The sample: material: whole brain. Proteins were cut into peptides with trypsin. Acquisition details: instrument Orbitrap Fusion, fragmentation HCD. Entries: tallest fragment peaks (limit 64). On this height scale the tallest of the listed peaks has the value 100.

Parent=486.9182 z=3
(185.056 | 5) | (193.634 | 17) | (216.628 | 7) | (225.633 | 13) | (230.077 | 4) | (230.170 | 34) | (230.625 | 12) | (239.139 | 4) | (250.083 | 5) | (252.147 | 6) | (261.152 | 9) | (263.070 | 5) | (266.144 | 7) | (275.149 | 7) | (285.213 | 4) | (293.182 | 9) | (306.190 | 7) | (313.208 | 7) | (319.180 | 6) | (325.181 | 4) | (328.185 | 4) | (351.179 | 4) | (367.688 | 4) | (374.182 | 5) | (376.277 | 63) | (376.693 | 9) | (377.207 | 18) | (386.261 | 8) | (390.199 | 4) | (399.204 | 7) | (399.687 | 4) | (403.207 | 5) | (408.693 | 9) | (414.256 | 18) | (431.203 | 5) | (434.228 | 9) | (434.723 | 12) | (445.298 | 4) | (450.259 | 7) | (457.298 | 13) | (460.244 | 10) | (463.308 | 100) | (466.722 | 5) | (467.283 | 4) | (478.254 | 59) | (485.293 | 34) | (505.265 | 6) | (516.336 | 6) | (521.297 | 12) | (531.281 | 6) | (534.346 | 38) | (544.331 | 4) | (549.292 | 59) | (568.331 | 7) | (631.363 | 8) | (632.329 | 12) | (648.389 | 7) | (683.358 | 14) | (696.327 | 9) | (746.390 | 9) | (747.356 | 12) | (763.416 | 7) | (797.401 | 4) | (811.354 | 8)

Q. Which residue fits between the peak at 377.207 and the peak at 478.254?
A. The difference is 101.047, which corresponds to threonine (T), residue mass 101.048.

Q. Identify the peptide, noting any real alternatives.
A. [+229.1629]-M[+15.9949]TAM[+15.9949]DNASK[+229.1629] (confidence 99%)

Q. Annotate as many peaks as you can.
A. 376.277 [y1]; 463.308 [y2]; 534.346 [y3]; 648.389 [y4]; 763.416 [y5]; 377.207 [b1]; 478.254 [b2]; 549.292 [b3]; 696.327 [b4]; 811.354 [b5]; 445.298 [y2-H2O]; 516.336 [y3-H2O]; 631.363 [y4-NH3]; 746.390 [y5-NH3]; 414.256 [b2-CH4SO]; 460.244 [b2-H2O]; 485.293 [b3-CH4SO]; 531.281 [b3-H2O]; 632.329 [b4-CH4SO]; 747.356 [b5-CH4SO]; 450.259 [a2]; 521.297 [a3]; 230.077 [internal DN]; 263.070 [internal M[+15.9949]D]; 230.170 [whole tag]

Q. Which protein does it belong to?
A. ATP synthase F(1) complex subunit gamma, mitochondrial (Atp5f1c, P35435), residues 229 to 237 (not unique: other genes encoding it, 1).

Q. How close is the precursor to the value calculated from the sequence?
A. Compared with the calculated m/z (486.9159), the error amounts to +4.6 ppm.

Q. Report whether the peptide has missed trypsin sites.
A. There are none.

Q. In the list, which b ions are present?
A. b1, b2, b3, b4 and b5.